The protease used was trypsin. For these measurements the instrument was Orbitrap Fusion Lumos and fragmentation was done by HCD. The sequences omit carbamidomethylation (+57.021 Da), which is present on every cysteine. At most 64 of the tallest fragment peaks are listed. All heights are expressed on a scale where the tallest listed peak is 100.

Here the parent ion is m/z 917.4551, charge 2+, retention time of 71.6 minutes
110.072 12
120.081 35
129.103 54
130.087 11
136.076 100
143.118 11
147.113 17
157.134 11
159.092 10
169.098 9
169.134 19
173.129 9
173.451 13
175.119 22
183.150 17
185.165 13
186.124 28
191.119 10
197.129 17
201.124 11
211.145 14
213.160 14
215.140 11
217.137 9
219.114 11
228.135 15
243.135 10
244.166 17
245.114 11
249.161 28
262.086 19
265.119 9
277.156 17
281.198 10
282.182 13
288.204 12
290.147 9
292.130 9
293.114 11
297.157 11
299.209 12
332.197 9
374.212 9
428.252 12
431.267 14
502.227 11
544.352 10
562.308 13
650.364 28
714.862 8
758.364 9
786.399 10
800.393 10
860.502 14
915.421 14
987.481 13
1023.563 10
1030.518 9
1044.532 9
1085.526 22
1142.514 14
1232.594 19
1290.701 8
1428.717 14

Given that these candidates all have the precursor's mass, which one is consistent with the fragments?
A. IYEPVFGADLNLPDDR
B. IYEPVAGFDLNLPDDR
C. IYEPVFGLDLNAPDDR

C = IYEPVFGLDLNAPDDR.

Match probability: 99%
Fragment annotation: 120.081 [Imm-F]; 136.076 [Imm-Y]; 175.119 [y1]; 249.161 [a2]; 277.156 [b2]; 290.147 [y2]; 502.227 [y4]; 714.862 [y13(2+)]; 800.393 [y7]; 915.421 [y8]; 1085.526 [y10]; 1232.594 [y11]; 1428.717 [y13]